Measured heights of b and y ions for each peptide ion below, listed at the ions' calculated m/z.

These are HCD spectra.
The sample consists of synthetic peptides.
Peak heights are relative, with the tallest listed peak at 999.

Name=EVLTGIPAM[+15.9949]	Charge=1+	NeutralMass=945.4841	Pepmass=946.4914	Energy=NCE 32
m/e|Abundance|annotation
166.053|177|y1
229.118|50|b2
237.090|145|y2
334.143|999|y3
342.202|34|b3
443.250|14|b4
447.227|27|y4
500.271|127|b5
504.249|2|y5
605.296|5|y6
613.356|28|b6
710.408|2|b7
END

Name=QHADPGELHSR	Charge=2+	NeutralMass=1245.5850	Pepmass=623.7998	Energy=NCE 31
m/e|Abundance|annotation
175.119|20|y1
262.151|25|y2
266.125|72|b2
337.162|23|b3
398.209|29|y7 2+
399.210|30|y3
512.294|91|y4
559.771|135|y10 2+
795.411|999|y7
910.438|125|y8
981.475|221|y9
END

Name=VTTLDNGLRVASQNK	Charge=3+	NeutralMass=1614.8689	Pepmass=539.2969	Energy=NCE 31
m/e|Abundance|annotation
147.113|155|y1
201.123|295|b2
261.156|100|y2
476.246|28|y4
486.783|20|y9 2+
530.282|66|b5
535.304|27|b10 2+
543.804|525|y10 2+
601.318|915|y11 2+
646.352|21|y6
657.860|488|y12 2+
708.384|999|y13 2+
758.908|404|y14 2+
1201.628|107|y11
END

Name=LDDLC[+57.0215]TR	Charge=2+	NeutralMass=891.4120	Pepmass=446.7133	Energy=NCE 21
m/e|Abundance|annotation
175.119|34|y1
229.118|474|b2
276.167|76|y2
332.658|17|y5 2+
344.145|241|b3
436.197|372|y3
457.229|33|b4
549.281|220|y4
617.260|10|b5
664.308|999|y5
779.335|701|y6
END

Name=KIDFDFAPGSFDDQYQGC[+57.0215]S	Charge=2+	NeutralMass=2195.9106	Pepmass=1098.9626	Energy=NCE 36
m/e|Abundance|annotation
106.050|20|y1
242.186|57|b2
266.081|599|y2
323.102|163|y3
357.213|228|b3
451.161|258|y4
504.282|142|b4
614.224|126|y5
619.309|195|b5
742.282|32|y6
766.377|220|b6
837.414|999|b7
857.309|26|y7
873.886|25|b15 2+
934.467|33|b8
991.488|32|b9
1078.520|86|b10
1225.589|40|b11
1360.511|168|y12
1455.643|27|b13
END

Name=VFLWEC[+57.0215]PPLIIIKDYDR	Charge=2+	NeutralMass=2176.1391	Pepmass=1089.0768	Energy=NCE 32
m/e|Abundance|annotation
175.119|354|y1
247.144|901|b2
360.228|479|b3
453.209|448|y3
568.236|161|y4
671.890|339|y11 2+
675.350|188|b5
696.331|156|y5
809.415|206|y6
922.499|207|y7
1245.720|311|y10
1342.773|999|y11
1502.804|311|y12
1631.846|104|y13
END

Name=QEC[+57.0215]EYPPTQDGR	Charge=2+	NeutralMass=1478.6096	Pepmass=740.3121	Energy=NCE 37
m/e|Abundance|annotation
175.119|39|y1
232.140|396|y2
258.108|105|b2
337.167|16|y6 2+
347.167|50|y3
385.693|156|y7 2+
418.139|44|b3
475.226|33|y4
547.182|29|b4
576.274|51|y5
673.326|263|y6
770.379|999|y7
933.442|199|y8
1062.485|101|y9
1222.516|159|y10
1351.558|23|y11
END

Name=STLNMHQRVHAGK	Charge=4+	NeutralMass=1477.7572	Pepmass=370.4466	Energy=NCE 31
m/e|Abundance|annotation
147.113|195|y1
189.087|221|b2
204.134|251|y2
265.824|12|y7 3+
275.171|368|y3
311.511|70|y8 3+
334.204|41|y6 2+
355.191|64|y9 3+
393.205|131|y10 3+
398.233|190|y7 2+
412.230|132|y4
430.900|146|y11 3+
466.762|736|y8 2+
511.299|44|y5
532.283|461|y9 2+
589.304|999|y10 2+
638.322|16|b11 2+
645.846|104|y11 2+
667.400|106|y6
795.458|250|y7
932.517|121|y8
END

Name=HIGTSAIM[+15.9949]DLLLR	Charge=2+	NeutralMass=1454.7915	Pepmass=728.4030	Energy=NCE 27
m/e|Abundance|annotation
175.119|54|y1
251.150|872|b2
288.203|23|y2
308.172|44|b3
401.287|23|y3
409.219|39|b4
496.251|35|b5
514.371|127|y4
567.289|34|b6
574.821|14|y10 2+
629.398|25|y5
659.874|82|y12 2+
680.373|40|b7
776.433|29|y6
889.518|53|y7
942.435|70|b9
960.555|61|y8
1047.587|93|y9
1148.634|58|y10
1168.603|21|b11
1205.656|999|y11
1281.687|18|b12
1318.740|135|y12
END

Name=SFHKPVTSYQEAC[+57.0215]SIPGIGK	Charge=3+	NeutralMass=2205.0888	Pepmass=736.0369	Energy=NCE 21
m/e|Abundance|annotation
147.113|124|y1
204.134|439|y2
416.223|105|y8 2+
471.293|999|y5
524.267|199|b9 2+
588.296|366|b10 2+
652.817|533|b11 2+
671.409|216|y7
688.336|602|b12 2+
768.351|195|b13 2+
811.867|162|b14 2+
831.439|417|y8
868.409|484|b15 2+
902.476|366|y9
916.935|105|b16 2+
917.972|113|y17 2+
1001.988|392|b18 2+
1031.519|293|y10
1047.526|115|b9
END

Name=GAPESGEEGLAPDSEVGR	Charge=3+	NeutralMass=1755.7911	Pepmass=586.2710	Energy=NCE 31
m/e|Abundance|annotation
129.066|27|b2
175.119|50|y1
232.140|37|y2
331.209|93|y3
380.185|751|y7 2+
415.704|76|y8 2+
442.193|23|b5
460.251|42|y4
547.283|416|y5
662.310|350|y6
757.300|19|b8
759.363|999|y7
814.321|69|b9
814.874|19|y16 2+
830.400|104|y8
927.405|80|b10
998.443|56|b11
END

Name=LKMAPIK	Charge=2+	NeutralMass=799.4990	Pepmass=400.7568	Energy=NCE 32
m/e|Abundance|annotation
147.113|354|y1
242.186|113|b2
260.197|74|y2
271.162|17|b5 2+
344.215|166|y6 2+
357.250|999|y3
373.227|57|b3
428.287|313|y4
444.264|63|b4
541.317|90|b5
559.327|865|y5
654.401|11|b6
687.422|326|y6
END